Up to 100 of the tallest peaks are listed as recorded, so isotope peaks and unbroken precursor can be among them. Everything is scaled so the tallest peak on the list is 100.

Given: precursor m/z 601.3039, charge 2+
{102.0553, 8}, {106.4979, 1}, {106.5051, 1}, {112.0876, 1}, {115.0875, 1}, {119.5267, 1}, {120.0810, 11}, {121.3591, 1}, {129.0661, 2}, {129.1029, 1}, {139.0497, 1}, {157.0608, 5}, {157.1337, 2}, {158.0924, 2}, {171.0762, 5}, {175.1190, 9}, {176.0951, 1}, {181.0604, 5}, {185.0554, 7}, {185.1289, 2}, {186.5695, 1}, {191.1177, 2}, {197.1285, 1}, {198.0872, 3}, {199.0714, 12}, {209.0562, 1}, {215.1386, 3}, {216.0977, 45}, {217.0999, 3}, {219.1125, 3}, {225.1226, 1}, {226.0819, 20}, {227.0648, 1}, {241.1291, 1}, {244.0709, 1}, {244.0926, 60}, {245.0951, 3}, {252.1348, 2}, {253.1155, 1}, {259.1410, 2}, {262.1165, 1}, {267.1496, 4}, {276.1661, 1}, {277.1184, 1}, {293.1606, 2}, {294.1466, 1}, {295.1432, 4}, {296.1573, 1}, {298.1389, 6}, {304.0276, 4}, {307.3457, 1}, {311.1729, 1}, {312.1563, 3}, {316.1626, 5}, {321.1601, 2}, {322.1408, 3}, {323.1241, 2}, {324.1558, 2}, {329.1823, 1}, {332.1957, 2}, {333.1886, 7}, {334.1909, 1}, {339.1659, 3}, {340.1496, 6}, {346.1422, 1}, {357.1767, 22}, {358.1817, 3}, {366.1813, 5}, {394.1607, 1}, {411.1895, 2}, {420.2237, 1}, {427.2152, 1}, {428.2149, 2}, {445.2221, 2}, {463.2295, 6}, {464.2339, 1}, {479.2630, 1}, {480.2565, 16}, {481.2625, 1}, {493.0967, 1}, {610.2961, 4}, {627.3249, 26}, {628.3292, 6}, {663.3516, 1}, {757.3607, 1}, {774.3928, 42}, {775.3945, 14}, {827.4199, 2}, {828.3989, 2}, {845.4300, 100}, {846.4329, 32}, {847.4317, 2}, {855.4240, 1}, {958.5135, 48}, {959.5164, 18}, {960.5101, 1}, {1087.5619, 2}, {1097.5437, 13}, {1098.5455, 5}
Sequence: NEIAFFFGTR (prob. 99%)
Elemental formula: C57H80N14O15
Explained intensity: 84%
Bonds covered: 9 of 9
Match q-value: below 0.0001
Protein match: Nucleoside diphosphate kinase (ndk, A0AAI8MPC8)
Location: 125-134
Species: Helicobacter cinaedi
Neutral mass: 1200.593 Da
Order not fixed by the main ion series: none
Ions assigned: 175.1190 [y1 +R], 276.1661 [y2 +T], 333.1886 [y3 +G], 480.2565 [y4 +F], 627.3249 [y5 +F], 774.3928 [y6 +F], 845.4300 [y7 +A], 958.5135 [y8 +I], 1087.5619 [y9 +E], 244.0926 [b2 +NE], 357.1767 [b3 +I], 428.2149 [b4 +A], 158.0924 [y1-NH3], 259.1410 [y2-NH3], 316.1626 [y3-NH3], 463.2295 [y4-NH3], 610.2961 [y5-NH3], 757.3607 [y6-NH3], 827.4199 [y7-H2O], 828.3989 [y7-NH3], 226.0819 [b2-H2O], 227.0648 [b2-NH3], 339.1659 [b3-H2O], 340.1496 [b3-NH3], 411.1895 [b4-NH3], 216.0977 [a2], 329.1823 [a3], 157.1337 [int. IA-CO], 185.1289 [int. IA], 191.1177 [int. AF-CO], 219.1125 [int. AF], 267.1496 [int. FF-CO], 295.1432 [int. FF], 332.1957 [int. IAF], 366.1813 [int. AFF], 479.2630 [int. IAFF], 102.0553 [imm E], 112.0876 [imm R-NH3], 120.0810 [imm F], 217.0999 [a2 isotope], 245.0951 [b2 isotope], 334.1909 [y3 isotope], 358.1817 [b3 isotope], 464.2339 [y4-NH3 isotope], 481.2625 [y4 isotope], 628.3292 [y5 isotope], 775.3945 [y6 isotope], 846.4329 [y7 isotope], 847.4317 [y7 2nd isotope], 959.5164 [y8 isotope]

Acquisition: In terms of species, the sample is from Helicobacter cinaedi CCUG 18818 = ATCC BAA-847. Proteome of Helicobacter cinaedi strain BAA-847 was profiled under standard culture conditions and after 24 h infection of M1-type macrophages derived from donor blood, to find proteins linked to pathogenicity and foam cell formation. Sample details: strain: ATCC BAA-847. Proteins were proteolysed with trypsin. MS/MS acquired on Q Exactive HF.